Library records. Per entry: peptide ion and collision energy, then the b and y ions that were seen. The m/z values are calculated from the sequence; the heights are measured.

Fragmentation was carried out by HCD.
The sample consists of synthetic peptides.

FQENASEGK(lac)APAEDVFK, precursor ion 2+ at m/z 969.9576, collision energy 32
* 147.11 : 24 y1
* 276.13 : 65 b2
* 294.18 : 22 y2
* 393.25 : 14 y3
* 405.18 : 25 b3
* 508.28 : 19 y4
* 519.22 : 8 b4
* 567.30 : 1 y10^2
* 590.26 : 18 b5
* 637.32 : 14 y5
* 677.29 : 16 b6
* 716.32 : 1 b13^2
* 773.84 : 2 b14^2
* 805.41 : 100 y7
* 806.33 : 6 b7
* 832.39 : 2 y15^2
* 876.45 : 55 y8
* 896.42 : 2 y16^2
* 1063.47 : 7 b9
* 1076.56 : 9 y9
* 1133.58 : 55 y10
* 1134.51 : 2 b10
* 1262.63 : 13 y11
* 1302.60 : 1 b12
* 1349.66 : 27 y12
* 1420.70 : 12 y13
* 1534.74 : 17 y14
* 1663.78 : 13 y15

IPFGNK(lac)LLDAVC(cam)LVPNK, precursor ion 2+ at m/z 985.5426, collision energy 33
* 147.11 : 6 y1
* 211.14 : 8 b2
* 261.16 : 14 y2
* 358.21 : 100 y3
* 358.21 : 100 b3
* 415.23 : 1 b4
* 457.28 : 10 y4
* 529.28 : 4 b5
* 535.80 : 4 b9^2
* 564.81 : 2 y10^2
* 570.36 : 1 y5
* 571.32 : 4 b10^2
* 620.85 : 1 b11^2
* 729.39 : 14 b6
* 842.48 : 13 b7
* 900.50 : 6 y8
* 929.00 : 3 y16^2
* 955.56 : 5 b8
* 1015.52 : 3 y9
* 1070.59 : 10 b9
* 1128.61 : 6 y10
* 1141.63 : 9 b10
* 1240.69 : 8 b11

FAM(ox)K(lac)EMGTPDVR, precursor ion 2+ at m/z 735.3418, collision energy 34
* 175.12 : 96 y1
* 219.11 : 39 b2
* 274.19 : 100 y2
* 486.27 : 39 y4
* 587.31 : 14 y5
* 644.34 : 38 y6
* 775.38 : 35 y7
* 904.42 : 22 y8
* 1104.54 : 20 y9
* 1251.57 : 11 y10

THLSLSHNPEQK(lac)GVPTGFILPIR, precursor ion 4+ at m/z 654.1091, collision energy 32
* 175.12 : 41 y1
* 193.13 : 6 y3^2
* 239.11 : 67 b2
* 249.67 : 10 y4^2
* 306.22 : 3 y5^2
* 352.20 : 45 b3
* 385.26 : 60 y3
* 388.71 : 10 b7^2
* 439.23 : 7 b4
* 445.73 : 13 b8^2
* 482.24 : 21 b12^3
* 498.34 : 77 y4
* 501.25 : 35 b13^3
* 507.31 : 37 y9^2
* 552.31 : 4 b5
* 556.84 : 7 y10^2
* 558.78 : 17 b10^2
* 600.31 : 6 b16^3
* 611.42 : 77 y5
* 619.31 : 25 b17^3
* 622.80 : 31 b11^2
* 639.35 : 7 b6
* 722.86 : 34 b12^2
* 751.37 : 86 b13^2
* 758.49 : 14 y6
* 776.40 : 21 b7
* 800.91 : 18 b14^2
* 815.51 : 61 y7
* 890.45 : 22 b8
* 916.56 : 33 y8
* 987.50 : 1 b9
* 1002.00 : 6 b18^2
* 1013.61 : 100 y9
* 1169.70 : 6 y11
* 1244.60 : 6 b11
* 1501.74 : 4 b13
* 1600.81 : 15 b14

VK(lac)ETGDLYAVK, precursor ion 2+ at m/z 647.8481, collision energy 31
* 147.11 : 26 y1
* 246.18 : 15 y2
* 300.19 : 76 b2
* 317.22 : 21 y3
* 408.21 : 1 b7^2
* 429.23 : 24 b3
* 480.28 : 15 y4
* 489.74 : 1 b8^2
* 530.28 : 1 b4
* 593.37 : 15 y5
* 598.31 : 33 y10^2
* 702.33 : 5 b6
* 708.39 : 4 y6
* 765.41 : 22 y7
* 815.41 : 1 b7
* 866.46 : 58 y8
* 995.50 : 100 y9
* 1195.62 : 12 y10

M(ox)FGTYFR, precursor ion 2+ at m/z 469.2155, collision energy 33
* 175.12 : 41 y1
* 295.11 : 8 b2
* 322.19 : 21 y2
* 352.13 : 3 b3
* 485.25 : 27 y3
* 586.30 : 23 y4
* 643.32 : 100 y5
* 790.39 : 27 y6

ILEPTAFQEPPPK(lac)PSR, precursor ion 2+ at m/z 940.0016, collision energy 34
* 175.12 : 100 y1
* 227.18 : 11 b2
* 359.20 : 11 y3
* 656.37 : 7 y5
* 753.43 : 8 y6
* 850.48 : 98 y7
* 979.52 : 11 y8
* 1107.58 : 9 y9
* 1254.65 : 15 y10
* 1523.79 : 11 y13
* 1704.88 : 15 b15

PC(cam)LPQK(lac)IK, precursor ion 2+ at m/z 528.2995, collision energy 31
* 147.11 : 21 y1
* 260.20 : 7 y2
* 399.76 : 1 y6^2
* 460.31 : 12 y3
* 588.37 : 4 y4
* 685.42 : 100 y5
* 798.51 : 46 y6

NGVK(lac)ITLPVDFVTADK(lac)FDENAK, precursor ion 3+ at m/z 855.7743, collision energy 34
* 147.11 : 14 y1
* 172.07 : 18 b2
* 218.15 : 17 y2
* 271.14 : 27 b3
* 332.19 : 30 y3
* 343.20 : 2 b6^2
* 362.17 : 7 y6^2
* 399.74 : 2 b7^2
* 448.27 : 6 b8^2
* 461.24 : 34 y4
* 462.23 : 7 y7^2
* 471.26 : 44 b4
* 497.80 : 2 b9^2
* 519.74 : 3 y8^2
* 555.26 : 2 y9^2
* 576.26 : 43 y5
* 584.34 : 25 b5
* 605.78 : 3 y10^2
* 685.39 : 25 b6
* 723.33 : 56 y6
* 764.42 : 6 b14^2
* 798.47 : 51 b7
* 884.43 : 2 y15^2
* 923.45 : 41 y7
* 994.59 : 3 b9
* 1038.47 : 63 y8
* 1109.51 : 50 y9
* 1109.62 : 16 b10
* 1210.56 : 100 y10
* 1256.69 : 5 b11
* 1309.63 : 18 y11
* 1456.70 : 5 y12
* 1571.72 : 9 y13
* 1767.84 : 2 y15